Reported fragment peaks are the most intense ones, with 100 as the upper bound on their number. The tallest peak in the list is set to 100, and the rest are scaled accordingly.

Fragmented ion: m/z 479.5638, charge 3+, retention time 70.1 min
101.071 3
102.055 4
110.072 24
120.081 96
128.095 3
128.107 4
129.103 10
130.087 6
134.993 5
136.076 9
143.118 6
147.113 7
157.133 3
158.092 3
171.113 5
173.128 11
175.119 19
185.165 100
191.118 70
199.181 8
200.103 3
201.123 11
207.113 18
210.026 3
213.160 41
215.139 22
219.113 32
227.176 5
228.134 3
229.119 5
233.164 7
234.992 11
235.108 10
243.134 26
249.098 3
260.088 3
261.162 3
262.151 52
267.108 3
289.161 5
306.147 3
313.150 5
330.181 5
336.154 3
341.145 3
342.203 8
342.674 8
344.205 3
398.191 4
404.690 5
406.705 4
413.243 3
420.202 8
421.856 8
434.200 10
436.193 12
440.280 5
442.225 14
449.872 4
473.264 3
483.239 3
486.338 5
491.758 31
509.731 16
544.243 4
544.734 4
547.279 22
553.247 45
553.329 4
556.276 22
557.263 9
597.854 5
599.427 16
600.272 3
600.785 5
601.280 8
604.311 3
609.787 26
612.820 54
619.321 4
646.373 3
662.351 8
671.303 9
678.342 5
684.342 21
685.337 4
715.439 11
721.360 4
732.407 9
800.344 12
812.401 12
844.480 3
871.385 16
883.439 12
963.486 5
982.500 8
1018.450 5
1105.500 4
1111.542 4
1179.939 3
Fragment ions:
175.119,y(1) +R
289.161,y(2) +N
420.202,y(3) +M
557.263,y(4) +H
671.303,y(5) +N
336.154,y(5)++
800.344,y(6) +E
871.385,y(7) +A
436.193,y(7)++
1018.450,y(8) +F
509.731,y(8)++
1105.500,y(9) +S
553.247,y(9)++
609.787,y(10)++ +L
219.113,b(2) +AF
158.092,y(1)-NH3
544.243,y(9)-H2O++
544.734,y(9)-NH3++
600.785,y(10)-H2O++
601.280,y(10)-NH3++
619.321,b(6)-H2O
191.118,a(2)
306.147,internal SFA
102.055,imm. E
110.072,imm. H
120.081,imm. F
Peptide candidates:
* AFLSFAENHMNR (confident, 99%)
PTMs: none; Monoisotopic mass: 1435.6667 Da; Mass error: +2.0 ppm; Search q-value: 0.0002; Stretches of unproven order: A1-F2

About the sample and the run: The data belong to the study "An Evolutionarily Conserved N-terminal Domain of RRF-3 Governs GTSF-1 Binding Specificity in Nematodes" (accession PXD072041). Organisms in this study: Caenorhabditis briggsae and Pristionchus pacificus. Peptides were produced with trypsin as the protease. These are HCD spectra acquired on Q Exactive Plus.